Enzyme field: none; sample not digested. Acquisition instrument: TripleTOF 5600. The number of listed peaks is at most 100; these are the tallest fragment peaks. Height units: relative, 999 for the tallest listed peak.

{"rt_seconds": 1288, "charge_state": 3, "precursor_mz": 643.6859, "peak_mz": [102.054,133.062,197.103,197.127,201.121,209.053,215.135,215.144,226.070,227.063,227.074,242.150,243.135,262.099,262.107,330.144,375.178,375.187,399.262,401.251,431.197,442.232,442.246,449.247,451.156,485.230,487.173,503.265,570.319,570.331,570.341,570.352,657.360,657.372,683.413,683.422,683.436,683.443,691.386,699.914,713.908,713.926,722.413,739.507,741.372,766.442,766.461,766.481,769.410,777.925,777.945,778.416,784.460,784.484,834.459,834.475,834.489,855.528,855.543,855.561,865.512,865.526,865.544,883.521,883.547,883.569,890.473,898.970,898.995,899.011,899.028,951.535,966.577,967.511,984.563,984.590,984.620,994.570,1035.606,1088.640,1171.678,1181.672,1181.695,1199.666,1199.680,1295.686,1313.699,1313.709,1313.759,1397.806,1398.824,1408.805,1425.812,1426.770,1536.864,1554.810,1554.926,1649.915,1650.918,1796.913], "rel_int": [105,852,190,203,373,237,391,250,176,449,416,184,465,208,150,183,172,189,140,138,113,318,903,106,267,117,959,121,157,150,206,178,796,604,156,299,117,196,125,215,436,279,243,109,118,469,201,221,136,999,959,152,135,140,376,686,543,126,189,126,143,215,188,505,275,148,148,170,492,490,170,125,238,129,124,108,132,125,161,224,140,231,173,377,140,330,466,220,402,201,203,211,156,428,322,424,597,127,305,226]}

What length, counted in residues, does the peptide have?
17 residues long.

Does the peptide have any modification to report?
No modification to report.

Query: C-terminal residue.
N, asparagine.

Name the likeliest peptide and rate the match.
GRLDKLTVTSQNLQLEN
Reliability: 99%

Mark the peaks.
- 777.925: b_14++
- 442.246: b_4+
- 133.062: y_1+
- 657.360: b_12++
- 834.475: b_15++
- 898.995: b_16++
- 713.908: b_13++
- 1295.686: b_12-H2O+
- 1536.864: b_14-H2O+
- 1650.918: b_15-NH3+
- 683.422: b_6+
- 883.547: b_8+
- 966.577: b_9-H2O+
- 1181.672: b_11-H2O+
- 1313.709: b_12+
- 865.526: b_8-H2O+
- 1408.805: b_13-H2O+
- 766.461: b_7-H2O+
- 197.103: b_2-NH3+
- 855.543: a_8+
- 375.187: y_3+
- 330.144: SQN internal
- 570.331: b_5+
- 262.107: y_2+
- 890.473: b_16-NH3++
- 1171.678: a_11+
- 1199.680: b_11+
- 769.410: b_14-NH3++
- 784.460: b_7+
- 1649.915: b_15-H2O+
- 485.230: y_4-H2O+
- 984.590: b_9+
- 102.054: imm. E

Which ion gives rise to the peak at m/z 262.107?
That peak, m/z 262.107, is y_2+: the last 2 residues (EN), charge 1+.

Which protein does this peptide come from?
HLA class II histocompatibility antigen gamma chain (CD74, P04233), residues 76 to 92.

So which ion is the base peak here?
Peak at m/z 777.925, assigned b_14++: the first 14 residues (GRLDKLTVTSQNLQ), charge 2+.

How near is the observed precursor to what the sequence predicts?
The calculated m/z is 643.6848, so the error is +1.6 ppm.